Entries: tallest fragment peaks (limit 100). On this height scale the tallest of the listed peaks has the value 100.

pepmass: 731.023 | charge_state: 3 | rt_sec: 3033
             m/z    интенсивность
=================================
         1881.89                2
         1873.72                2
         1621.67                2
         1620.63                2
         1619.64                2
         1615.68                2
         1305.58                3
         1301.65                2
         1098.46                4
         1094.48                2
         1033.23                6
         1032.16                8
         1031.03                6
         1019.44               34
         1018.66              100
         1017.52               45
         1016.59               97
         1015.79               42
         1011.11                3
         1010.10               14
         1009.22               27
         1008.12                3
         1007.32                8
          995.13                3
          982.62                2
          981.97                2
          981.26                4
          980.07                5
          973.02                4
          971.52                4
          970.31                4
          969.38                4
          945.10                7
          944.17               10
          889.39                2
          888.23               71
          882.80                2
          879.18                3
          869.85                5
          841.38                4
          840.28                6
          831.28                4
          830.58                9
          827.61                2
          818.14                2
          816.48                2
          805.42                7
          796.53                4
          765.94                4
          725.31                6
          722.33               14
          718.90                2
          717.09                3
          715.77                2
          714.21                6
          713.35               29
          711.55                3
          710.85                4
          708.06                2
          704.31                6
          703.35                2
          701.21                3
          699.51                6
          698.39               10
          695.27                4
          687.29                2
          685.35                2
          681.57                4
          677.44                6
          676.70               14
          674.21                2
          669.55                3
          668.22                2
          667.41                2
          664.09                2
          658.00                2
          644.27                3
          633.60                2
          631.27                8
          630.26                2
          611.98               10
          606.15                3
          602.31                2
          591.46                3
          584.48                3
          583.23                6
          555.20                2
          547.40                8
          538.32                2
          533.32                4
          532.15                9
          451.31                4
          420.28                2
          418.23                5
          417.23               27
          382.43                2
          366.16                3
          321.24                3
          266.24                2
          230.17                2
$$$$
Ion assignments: 417.23 (y3); 418.23 (y3 isotope); 532.15 (y4); 533.32 (y4 isotope); 547.40 (y6++); 555.20 (a2); 583.23 (b2); 611.98 (y7++); 644.27 (y5-NH3); 676.70 (y8++); 765.94 (b7++); 830.58 (b8++); 840.28 (b4); 841.38 (b4 isotope); 888.23 (b9++); 944.17 (b10++); 969.38 (b5); 1009.22 (b11++); 1098.46 (b6)
Match: (tmtpro)-C(mmts)EQEEEK(tmtpro)EDLER (0.99)
Modified residues: a TMTpro tag on the N-terminus, methylthio (MMTS) blocking on C1 and a TMTpro tag on K7 | Formula: C77[13C]14H149N19[15N]4O34S2 | Calculated mass: 2190.0430 Da | Bond coverage: 9 of 11 | Taxon: Homo sapiens | Precursor neutral mass: 2190.047 Da

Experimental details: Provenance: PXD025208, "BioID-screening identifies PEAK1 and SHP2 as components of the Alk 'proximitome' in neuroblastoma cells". The sample was obtained from Homo sapiens. Sample details: strain: neuroblastoma cell line expressing inducible ALK-BirA*; material: cells; extract: streptavidin pull-down of biotinylated proteins. Protease for the digest: trypsin. Setup: Orbitrap Fusion Lumos, CID. Low-resolution MS/MS; allow 0.5 m/z on fragment masses.